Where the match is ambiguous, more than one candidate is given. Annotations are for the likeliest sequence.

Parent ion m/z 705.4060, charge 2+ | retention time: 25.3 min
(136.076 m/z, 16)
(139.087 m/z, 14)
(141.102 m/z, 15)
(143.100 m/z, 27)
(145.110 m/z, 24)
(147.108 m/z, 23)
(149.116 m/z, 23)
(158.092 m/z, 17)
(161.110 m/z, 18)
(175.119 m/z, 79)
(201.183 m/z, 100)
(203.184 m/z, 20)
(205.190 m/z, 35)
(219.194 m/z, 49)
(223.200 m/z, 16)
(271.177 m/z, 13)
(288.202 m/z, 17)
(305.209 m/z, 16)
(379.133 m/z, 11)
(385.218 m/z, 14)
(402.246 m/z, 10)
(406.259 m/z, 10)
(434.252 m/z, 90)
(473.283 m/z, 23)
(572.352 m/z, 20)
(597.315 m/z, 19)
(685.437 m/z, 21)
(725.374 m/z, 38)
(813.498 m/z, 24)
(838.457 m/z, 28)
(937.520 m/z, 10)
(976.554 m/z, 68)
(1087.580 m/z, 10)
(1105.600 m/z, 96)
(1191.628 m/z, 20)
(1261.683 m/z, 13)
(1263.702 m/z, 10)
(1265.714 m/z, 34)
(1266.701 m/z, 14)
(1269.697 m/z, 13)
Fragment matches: 175.119 is y1, 288.202 is y2, 402.246 is y3, 473.283 is y4, 572.352 is y5, 685.437 is y6, 813.498 is y7, 976.554 is y8, 434.252 is b1, 597.315 is b2, 725.374 is b3, 838.457 is b4, 937.520 is b5, 158.092 is y1-NH3, 271.177 is y2-NH3, 385.218 is y3-NH3, 1105.600 is b7-NH3, 406.259 is a1, 136.076 is imm. Y, 305.209 is intact tag
Peptide matches:
1. (+304.21)-EYQLVANLR (prob. 0.99)
Mods: an iTRAQ 8-plex tag on the N-terminus; Cleavages seen: 8 of 8; Residues whose order the peaks leave open: none

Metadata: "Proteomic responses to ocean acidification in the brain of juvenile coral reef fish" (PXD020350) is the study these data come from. The specimen is from Acanthochromis polyacanthus. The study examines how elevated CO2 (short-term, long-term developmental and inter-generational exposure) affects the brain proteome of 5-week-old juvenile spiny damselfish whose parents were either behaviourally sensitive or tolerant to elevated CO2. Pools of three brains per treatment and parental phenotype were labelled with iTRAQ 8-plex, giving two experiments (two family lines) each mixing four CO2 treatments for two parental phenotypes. The sample: material: whole brain; time: juvenile, 5 weeks old; extract: protein, tryptic peptides, SCX fractionated; mixed channels: control and elevated CO2 (short-term, long-term, inter-generational) for sensitive and tolerant parental phenotypes. Proteins were proteolysed with trypsin. Mass spectrometer: Q Exactive HF.